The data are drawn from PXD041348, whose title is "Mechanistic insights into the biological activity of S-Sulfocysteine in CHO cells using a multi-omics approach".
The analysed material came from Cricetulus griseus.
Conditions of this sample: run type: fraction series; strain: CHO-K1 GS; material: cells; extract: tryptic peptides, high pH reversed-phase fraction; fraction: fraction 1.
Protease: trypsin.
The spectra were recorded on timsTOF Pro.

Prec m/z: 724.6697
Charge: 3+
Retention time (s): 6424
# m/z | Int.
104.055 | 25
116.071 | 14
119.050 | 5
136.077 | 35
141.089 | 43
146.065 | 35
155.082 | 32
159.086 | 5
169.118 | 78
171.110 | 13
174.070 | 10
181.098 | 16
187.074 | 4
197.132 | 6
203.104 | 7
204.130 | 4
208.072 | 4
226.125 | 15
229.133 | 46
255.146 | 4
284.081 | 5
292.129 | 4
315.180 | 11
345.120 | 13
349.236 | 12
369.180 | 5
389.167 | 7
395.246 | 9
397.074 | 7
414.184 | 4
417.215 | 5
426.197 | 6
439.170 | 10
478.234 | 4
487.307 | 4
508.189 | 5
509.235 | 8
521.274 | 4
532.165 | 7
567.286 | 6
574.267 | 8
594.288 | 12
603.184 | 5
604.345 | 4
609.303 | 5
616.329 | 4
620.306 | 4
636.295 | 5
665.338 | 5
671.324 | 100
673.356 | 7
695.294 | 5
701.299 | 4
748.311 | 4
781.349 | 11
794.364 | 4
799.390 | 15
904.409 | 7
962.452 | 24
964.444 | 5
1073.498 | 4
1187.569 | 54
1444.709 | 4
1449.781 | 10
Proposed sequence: [Acetyl]-MEGDGPVASVPQYQPAC[Carbamidomethyl]PAR
Estimated confidence: 90%
Alternative assignments: none
Mods: acetylation on the N-terminus and carbamidomethylation on C17
Bond coverage: 7 of 19
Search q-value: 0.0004
Protein: Protein N-terminal glutamine amidohydrolase (LOC103158908, A0A3L7IR54)
Position in protein: 1-20
Organism: Cricetulus griseus
Measured neutral mass: 2170.987 Da
Residues the ladder does not order: M1-G5, P6-V7, A8-V10, P11-Q12, A16-R20
What each peak is: [(104.055, "M immonium"), (136.077, "Y immonium"), (146.065, "a1"), (155.082, "int(GP)"), (229.133, "y2-NH3"), (292.129, "int(QY)"), (369.180, "int(DGPV)"), (532.165, "b5"), (574.267, "y5"), (594.288, "y10^2"), (671.324, "y6"), (799.390, "y7"), (962.452, "y8"), (1073.498, "y9-NH3"), (1187.569, "y10"), (1444.709, "y13")]